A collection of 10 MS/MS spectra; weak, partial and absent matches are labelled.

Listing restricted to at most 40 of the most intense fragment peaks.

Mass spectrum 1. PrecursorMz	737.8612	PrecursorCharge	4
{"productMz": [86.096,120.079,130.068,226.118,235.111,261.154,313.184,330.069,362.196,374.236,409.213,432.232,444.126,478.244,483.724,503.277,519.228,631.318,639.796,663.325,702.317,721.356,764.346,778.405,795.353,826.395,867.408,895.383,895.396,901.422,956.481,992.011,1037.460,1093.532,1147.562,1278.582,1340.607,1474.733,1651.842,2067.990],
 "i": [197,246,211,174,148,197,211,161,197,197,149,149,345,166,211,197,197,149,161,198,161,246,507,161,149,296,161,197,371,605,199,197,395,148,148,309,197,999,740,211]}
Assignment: RGAFAM[Oxidation]GGMAAFIPSKDEEHNNQVLNK [85%]
Bonds covered: 9 of 26; Residues whose order the peaks leave open: R1-F4, M6-G8, F12-I13, P14-V24, N26-K27
Assignments: y2+ = 261.154 | y3+ = 374.236 | y14++ = 826.395 | y16++ = 956.481 | y17++ = 992.011 | b4+ = 432.232 | b5+ = 503.277 | b8+ = 764.346 | b9+ = 895.396 | b10++ = 483.724 | b11+ = 1037.460 | b11++ = 519.228 | int. PSK = 313.184 | immonium L/I = 86.096 | immonium F = 120.079

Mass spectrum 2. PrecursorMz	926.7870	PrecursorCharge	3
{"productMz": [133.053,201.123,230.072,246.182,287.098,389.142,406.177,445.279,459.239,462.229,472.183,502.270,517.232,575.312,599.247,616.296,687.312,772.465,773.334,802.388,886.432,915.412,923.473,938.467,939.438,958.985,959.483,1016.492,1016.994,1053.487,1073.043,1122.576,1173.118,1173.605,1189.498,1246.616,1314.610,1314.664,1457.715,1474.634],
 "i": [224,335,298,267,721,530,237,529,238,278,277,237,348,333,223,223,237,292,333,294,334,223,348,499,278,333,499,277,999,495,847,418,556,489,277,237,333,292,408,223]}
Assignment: DNGFTVLDAC[Carbamidomethyl]QVNDRSVDDVIAQVK [90%]
Bonds covered: 10 of 24; Residues whose order the peaks leave open: D1-G3, C10-D18, D19-I21, A22-Q23, V24-K25
Assignments: y2+ = 246.182 | y4+ = 445.279 | y7+ = 772.465 | y16++ = 923.473 | y17++ = 958.985 | y18++ = 1016.492 | y19++ = 1073.043 | y20++ = 1122.576 | y21++ = 1173.118 | y22++ = 1246.616 | b3+ = 287.098 | b9-H2O+ = 915.412 | y17++ 13C = 959.483

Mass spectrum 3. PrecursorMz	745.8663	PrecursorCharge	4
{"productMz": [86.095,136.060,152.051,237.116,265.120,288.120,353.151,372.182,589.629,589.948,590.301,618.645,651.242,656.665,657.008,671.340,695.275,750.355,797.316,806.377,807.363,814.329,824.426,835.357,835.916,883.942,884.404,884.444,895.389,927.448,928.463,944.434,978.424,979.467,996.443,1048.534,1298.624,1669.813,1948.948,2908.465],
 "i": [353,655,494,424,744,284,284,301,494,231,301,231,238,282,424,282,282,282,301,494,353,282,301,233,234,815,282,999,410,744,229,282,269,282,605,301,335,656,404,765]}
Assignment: YTFDGETVTLSPSQGVNQLHGGPEGFDK [90%]
Bonds covered: 7 of 27; Residues whose order the peaks leave open: Y1-T2, F3-T7, V8-L10, S13-V16, N17-H20, G21-K28
Assignments: y8+ = 806.377 | y12+ = 1298.624 | y16+ = 1669.813 | y17++ = 883.942 | y17+++ = 589.629 | y18++ = 927.448 | y18+++ = 618.645 | b2+ = 265.120 | b7+ = 814.329 | y19-H2O+ = 1948.948 | b6-H2O+ = 695.275 | b8-H2O+ = 895.389 | b9-H2O+ = 996.443 | int. GET = 288.120 | immonium L/I = 86.095 | y17++ 13C = 884.444

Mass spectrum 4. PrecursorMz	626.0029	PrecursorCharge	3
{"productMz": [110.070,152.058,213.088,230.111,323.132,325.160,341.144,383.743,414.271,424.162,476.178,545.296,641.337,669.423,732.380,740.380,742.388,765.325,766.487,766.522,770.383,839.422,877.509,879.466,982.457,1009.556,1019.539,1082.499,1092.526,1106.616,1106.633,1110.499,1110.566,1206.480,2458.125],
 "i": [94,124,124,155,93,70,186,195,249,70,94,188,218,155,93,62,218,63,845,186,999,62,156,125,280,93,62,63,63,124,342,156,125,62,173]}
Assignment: NAREGIEPDQPGVVGPIK [90%]
Bonds covered: 7 of 17; Residues whose order the peaks leave open: N1-I6, G12-V14, G15-K18
Assignments: y4+ = 414.271 | y7+ = 669.423 | y8+ = 766.487 | y8++ = 383.743 | y10+ = 1009.556 | y11+ = 1106.616 | b6+ = 641.337 | b7+ = 770.383 | b9+ = 982.457 | b10+ = 1110.499 | y9-NH3+ = 877.509 | y11-NH3++ = 545.296 | b3-NH3+ = 325.160 | b10-H2O+ = 1092.526 | int. PD = 213.088 | int. PDQ = 341.144

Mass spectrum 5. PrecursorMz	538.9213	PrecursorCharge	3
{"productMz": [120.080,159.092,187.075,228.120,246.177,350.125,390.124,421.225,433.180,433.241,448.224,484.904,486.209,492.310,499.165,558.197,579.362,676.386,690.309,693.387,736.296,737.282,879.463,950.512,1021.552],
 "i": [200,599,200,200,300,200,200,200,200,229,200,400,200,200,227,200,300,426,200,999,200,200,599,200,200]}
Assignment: GEEYDAAWNSFVVK [99%]
Bonds covered: 7 of 13; Residues whose order the peaks leave open: G1-E2, E3-D5, N9-S10, F11-V12, V13-K14
Assignments: y2+ = 246.177 | y4+ = 492.310 | y6+ = 693.387 | y7+ = 879.463 | y8+ = 950.512 | y9+ = 1021.552 | b2+ = 187.075 | int. SFVV = 433.241 | immonium F = 120.080 | immonium W = 159.092

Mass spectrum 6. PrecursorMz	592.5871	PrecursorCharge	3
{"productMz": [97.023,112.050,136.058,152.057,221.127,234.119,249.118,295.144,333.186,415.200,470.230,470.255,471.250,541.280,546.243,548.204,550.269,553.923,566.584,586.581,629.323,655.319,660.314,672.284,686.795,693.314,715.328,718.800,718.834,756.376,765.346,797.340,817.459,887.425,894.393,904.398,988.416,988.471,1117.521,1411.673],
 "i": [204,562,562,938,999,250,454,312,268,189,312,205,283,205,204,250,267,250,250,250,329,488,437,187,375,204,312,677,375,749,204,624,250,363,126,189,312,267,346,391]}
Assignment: TFT[Phospho]TQETMTNAHSAR [60%]; alternatively TFTT[Phospho]QETMTNAHSAR [30%]; alternatively T[Phospho]FTTQETMTNAHSAR [5%]
Assignments under the best match: y3+ = 333.186 | y4+ = 470.255 | y5+ = 541.280 | y6+ = 655.319 | y7+ = 756.376 | y8+ = 887.425 | y9+ = 988.471 | y10+ = 1117.521 | y13-H3PO4++ = 715.328 | a2+ = 221.127 | parent-H2O+++ = 586.581

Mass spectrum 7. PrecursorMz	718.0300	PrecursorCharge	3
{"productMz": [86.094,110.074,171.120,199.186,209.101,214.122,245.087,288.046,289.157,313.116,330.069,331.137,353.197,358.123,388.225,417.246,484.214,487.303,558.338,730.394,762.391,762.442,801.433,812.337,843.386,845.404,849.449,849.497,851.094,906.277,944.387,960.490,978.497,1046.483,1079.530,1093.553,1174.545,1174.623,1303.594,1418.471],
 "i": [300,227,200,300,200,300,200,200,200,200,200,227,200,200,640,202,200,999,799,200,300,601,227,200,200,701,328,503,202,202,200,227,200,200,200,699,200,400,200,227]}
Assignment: TPVFLGDDLTDESGFAVVNR [90%]
Bonds covered: 8 of 19; Residues whose order the peaks leave open: T1-L5, G6-D8, L9-D11, S13-G14, F15-A16, N19-R20
Assignments: y2+ = 289.157 | y3+ = 388.225 | y4+ = 487.303 | y6++ = 353.197 | y8+ = 849.449 | y9+ = 978.497 | b5+ = 558.338 | b8+ = 845.404 | b11+ = 1174.545 | b12+ = 1303.594 | y9-H2O+ = 960.490 | int. VFLG = 417.246 | immonium L/I = 86.094

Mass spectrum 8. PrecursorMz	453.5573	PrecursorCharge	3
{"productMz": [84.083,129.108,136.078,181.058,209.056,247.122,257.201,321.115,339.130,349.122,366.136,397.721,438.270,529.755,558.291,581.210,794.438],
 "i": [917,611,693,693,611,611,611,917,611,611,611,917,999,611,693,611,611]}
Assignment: ENGTYNEIYKK [90%]
Bonds covered: 3 of 10; Residues whose order the peaks leave open: E1-N2, G3-Y5, N6-I8, Y9-K11
Assignments: y3+ = 438.270 | y6+ = 794.438 | y6++ = 397.721 | y9++ = 558.291 | immonium Y = 136.078

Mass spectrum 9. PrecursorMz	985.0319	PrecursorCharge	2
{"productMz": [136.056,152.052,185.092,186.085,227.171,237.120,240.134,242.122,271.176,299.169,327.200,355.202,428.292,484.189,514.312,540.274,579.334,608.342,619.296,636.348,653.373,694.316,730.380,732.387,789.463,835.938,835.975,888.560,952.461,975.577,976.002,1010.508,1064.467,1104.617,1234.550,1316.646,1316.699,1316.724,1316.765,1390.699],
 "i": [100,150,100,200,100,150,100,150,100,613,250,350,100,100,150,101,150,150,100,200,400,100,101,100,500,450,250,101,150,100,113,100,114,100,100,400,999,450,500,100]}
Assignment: NAIPSGIPDESVPLYLQR [90%]
Bonds covered: 8 of 17; Residues whose order the peaks leave open: N1-A2, P4-G6, P8-D9, S11-V12, P13-L14, Y15-R18
Assignments: y4+ = 579.334 | y6+ = 789.463 | y8+ = 975.577 | y9+ = 1104.617 | y11+ = 1316.699 | y15++ = 835.938 | b2+ = 186.085 | b3+ = 299.169 | b6+ = 540.274 | b7+ = 653.373 | b14+ = 1390.699 | b7-NH3+ = 636.348 | a3+ = 271.176 | parent-H2O++ = 976.002 | int. PS = 185.092

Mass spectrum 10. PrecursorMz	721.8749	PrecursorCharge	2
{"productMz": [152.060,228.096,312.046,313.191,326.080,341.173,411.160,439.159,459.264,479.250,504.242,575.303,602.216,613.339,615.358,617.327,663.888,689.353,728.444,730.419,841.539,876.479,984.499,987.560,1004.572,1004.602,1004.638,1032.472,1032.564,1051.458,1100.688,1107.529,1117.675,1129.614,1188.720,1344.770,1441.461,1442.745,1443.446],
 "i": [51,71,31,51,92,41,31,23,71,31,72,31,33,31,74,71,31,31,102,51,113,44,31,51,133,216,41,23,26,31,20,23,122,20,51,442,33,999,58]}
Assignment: S[Phospho]SAIYLLRPTNK [75%]; alternatively SS[Phospho]AIYLLRPTNK [20%]
Assignments under the best match: y4+ = 459.264 | y5+ = 615.358 | y6+ = 728.444 | y7+ = 841.539 | y8+ = 1004.602 | y9+ = 1117.675 | y10+ = 1188.720 | b3+ = 326.080 | b4+ = 439.159 | b5+ = 602.216 | b8+ = 984.499 | y8-NH3+ = 987.560 | b3-H3PO4+ = 228.096 | b5-H3PO4+ = 504.242 | b6-H3PO4+ = 617.327 | b7-H3PO4+ = 730.419 | parent+ = 1442.745

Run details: The sample under study is from Escherichia coli. Proteins were subjected to digestion with trypsin. Data were collected on TripleTOF 5600.